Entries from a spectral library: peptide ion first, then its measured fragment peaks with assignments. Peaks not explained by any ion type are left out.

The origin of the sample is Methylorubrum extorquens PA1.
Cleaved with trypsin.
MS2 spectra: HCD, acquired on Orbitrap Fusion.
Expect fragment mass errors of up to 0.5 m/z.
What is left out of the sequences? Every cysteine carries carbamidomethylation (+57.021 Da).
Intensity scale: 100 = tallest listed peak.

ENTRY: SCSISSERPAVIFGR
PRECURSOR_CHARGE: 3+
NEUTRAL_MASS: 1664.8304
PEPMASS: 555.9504
* 248.0: I = 8.7 (b2)
* 335.1: I = 3.5 (b3)
* 467.8: I = 11.4 (y13-H2O^3)
* 566.4: I = 15.0 (y10^2)
* 610.1: I = 31.9 (y11^2)
* 666.7: I = 16.9 (y12^2)
* 710.0: I = 100.0 (y13^2)
* 759.5: I = 7.5 (y7)
Probability: 99%

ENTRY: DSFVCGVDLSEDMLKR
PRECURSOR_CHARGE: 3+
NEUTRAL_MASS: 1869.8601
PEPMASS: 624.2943
* 120.2: I = 84.8 (imm F)
* 175.0: I = 19.4 (y1)
* 203.1: I = 7.5 (b2)
* 303.2: I = 6.9 (y2)
* 332.1: I = 28.0 (b3-H2O or y5^2)
* 350.0: I = 24.0 (b3)
* 351.1: I = 7.9 (b3+i)
* 416.4: I = 6.7 (y3)
* 449.3: I = 10.6 (b4)
* 496.2: I = 14.9 (y8^2)
* 547.4: I = 12.1 (y4)
* 554.0: I = 23.6 (y9^2)
* 603.4: I = 7.0 (y10^2)
* 605.4: I = 15.0 (b11^2)
* 609.2: I = 6.8 (b5)
* 632.1: I = 36.1 (y11^2)
* 662.4: I = 9.5 (y5)
* 712.2: I = 100.0 (y12^2)
* 761.7: I = 45.6 (y13^2)
* 878.6: I = 29.1 (y7 or y15^2)
* 1106.6: I = 27.8 (y9)
* 1107.5: I = 15.8 (y9+i)
Probability: 99%

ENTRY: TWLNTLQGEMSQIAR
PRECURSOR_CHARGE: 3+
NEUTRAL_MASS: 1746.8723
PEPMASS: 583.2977
* 157.2: I = 6.8 (y1-H2O)
* 159.1: I = 13.3 (imm W)
* 175.1: I = 15.6 (y1)
* 228.2: I = 15.4 (y2-H2O)
* 246.1: I = 14.1 (y2)
* 260.2: I = 18.2 (a2)
* 288.1: I = 41.2 (b2)
* 359.3: I = 20.9 (y3)
* 401.2: I = 13.9 (b3)
* 487.4: I = 36.3 (y4)
* 501.4: I = 34.6 (y9-H2O^2)
* 557.4: I = 6.9 (y5-NH3)
* 574.3: I = 100.0 (y5)
* 575.2: I = 11.8 (y5+i)
* 598.4: I = 32.2 (b5-H2O)
* 599.4: I = 11.6 (b5-H2O+i)
* 608.3: I = 7.1 (y11-H2O^2)
* 616.3: I = 37.4 (b5)
* 705.4: I = 61.0 (y6)
* 706.4: I = 14.9 (y6+i)
* 729.5: I = 14.4 (b6)
* 891.5: I = 77.1 (y8)
* 892.4: I = 23.0 (y8+i)
* 1001.5: I = 6.8 (y9-H2O)
* 1002.5: I = 15.0 (y9-NH3)
* 1019.5: I = 19.8 (y9)
* 1020.6: I = 11.0 (y9+i)
Probability: 99%

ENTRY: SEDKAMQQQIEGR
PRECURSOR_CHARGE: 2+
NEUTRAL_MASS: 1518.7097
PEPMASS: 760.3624
* 175.1: I = 72.5 (y1)
* 217.0: I = 26.5 (b2)
* 232.2: I = 46.9 (y2)
* 361.2: I = 64.9 (y3)
* 443.2: I = 34.8 (b4-NH3)
* 474.3: I = 26.1 (y4)
* 513.2: I = 44.6 (b5-H2O)
* 531.2: I = 48.7 (b5)
* 595.1: I = 58.8 (y10^2)
* 602.3: I = 57.7 (y5)
* 662.3: I = 67.0 (b6)
* 730.3: I = 75.9 (y6)
* 989.5: I = 100.0 (y8)
* 1060.6: I = 93.3 (y9)
Probability: 99%

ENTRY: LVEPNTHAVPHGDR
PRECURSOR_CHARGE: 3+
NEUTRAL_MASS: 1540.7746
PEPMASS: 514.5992
* 175.1: I = 17.1 (y1)
* 185.2: I = 95.8 (a2)
* 213.1: I = 59.2 (b2)
* 347.1: I = 12.9 (y3)
* 401.1: I = 42.5 (y11^3)
* 432.1: I = 20.2 (b8^2)
* 444.7: I = 20.5 (y8^2)
* 581.3: I = 88.5 (y5)
* 582.2: I = 14.4 (y5+i)
* 598.3: I = 46.9 (b11^2)
* 600.9: I = 93.7 (y11^2)
* 656.5: I = 100.0 (y12-H2O^2)
* 665.5: I = 18.9 (y12^2)
* 680.4: I = 13.3 (y6)
* 714.8: I = 17.2 (y13^2)
* 751.5: I = 23.8 (y7)
* 888.6: I = 9.1 (y8)
* 889.5: I = 5.3 (y8+i)
Probability: 99%

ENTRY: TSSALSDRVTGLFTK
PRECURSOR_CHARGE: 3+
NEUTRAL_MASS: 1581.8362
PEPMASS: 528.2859
* 120.2: I = 6.9 (imm F)
* 129.1: I = 17.8 (y1-H2O)
* 147.3: I = 8.7 (y1)
* 161.1: I = 23.9 (a2)
* 171.1: I = 6.5 (b2-H2O)
* 189.1: I = 25.6 (b2)
* 248.1: I = 18.6 (y2 or a3)
* 258.2: I = 8.3 (b3-H2O)
* 460.3: I = 5.2 (b5)
* 461.4: I = 9.2 (y8^2)
* 518.8: I = 4.0 (y9^2)
* 538.5: I = 6.5 (b11^2)
* 562.5: I = 19.9 (y10^2)
* 565.3: I = 4.7 (y5)
* 618.9: I = 30.5 (y11^2)
* 654.5: I = 30.9 (y12^2)
* 698.0: I = 100.0 (y13^2)
* 741.7: I = 27.3 (y14^2)
* 800.5: I = 8.4 (b8-H2O)
* 921.6: I = 4.5 (y8)
Probability: 99%